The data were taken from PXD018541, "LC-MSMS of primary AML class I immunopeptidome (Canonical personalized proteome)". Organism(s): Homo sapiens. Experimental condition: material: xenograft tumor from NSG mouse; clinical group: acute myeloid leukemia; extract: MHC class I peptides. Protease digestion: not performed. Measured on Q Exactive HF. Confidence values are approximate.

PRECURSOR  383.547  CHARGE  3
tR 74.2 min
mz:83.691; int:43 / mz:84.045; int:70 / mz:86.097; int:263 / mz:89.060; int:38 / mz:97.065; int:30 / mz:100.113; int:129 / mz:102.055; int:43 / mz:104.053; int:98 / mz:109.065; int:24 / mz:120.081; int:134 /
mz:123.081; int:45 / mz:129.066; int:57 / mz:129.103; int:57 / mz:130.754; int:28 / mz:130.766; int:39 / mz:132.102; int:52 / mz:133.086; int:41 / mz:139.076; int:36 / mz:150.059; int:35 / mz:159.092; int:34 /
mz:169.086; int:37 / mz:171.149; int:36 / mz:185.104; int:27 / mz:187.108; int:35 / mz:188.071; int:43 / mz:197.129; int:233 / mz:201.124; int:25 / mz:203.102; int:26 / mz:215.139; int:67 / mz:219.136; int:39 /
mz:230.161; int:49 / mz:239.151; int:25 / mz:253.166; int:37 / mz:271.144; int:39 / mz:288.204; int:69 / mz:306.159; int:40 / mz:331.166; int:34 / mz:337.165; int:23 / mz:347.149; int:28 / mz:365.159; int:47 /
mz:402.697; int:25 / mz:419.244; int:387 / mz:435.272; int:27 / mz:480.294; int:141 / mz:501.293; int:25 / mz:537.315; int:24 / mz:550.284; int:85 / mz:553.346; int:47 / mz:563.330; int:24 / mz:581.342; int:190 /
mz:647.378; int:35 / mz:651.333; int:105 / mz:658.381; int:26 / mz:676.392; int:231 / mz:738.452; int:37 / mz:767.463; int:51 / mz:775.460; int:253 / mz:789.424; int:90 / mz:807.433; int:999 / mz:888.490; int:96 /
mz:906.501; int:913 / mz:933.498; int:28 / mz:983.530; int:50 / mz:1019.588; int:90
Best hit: EIVRTMLRM
Estimated confidence: very high, 99%
Theoretical neutral mass: 1147.6206 Da
Intensity explained: 60%
Protein: DNA-directed RNA polymerase III subunit RPC3 (POLR3C, Q9BUI4)
Residues: 265-273
Observed mass: 1147.619 Da
Assigned peaks:
84.045 → immonium E-H2O
86.097 → immonium L/I
102.055 → a1
104.053 → immonium M
150.059 → y1
215.139 → a2
306.159 → y2
419.244 → y3
480.294 → b4-H2O
501.293 → y8-H2O++
550.284 → y4
581.342 → b5-H2O
651.333 → y5
789.424 → y6-H2O
807.433 → y6
888.490 → y7-H2O
906.501 → y7
1019.588 → y8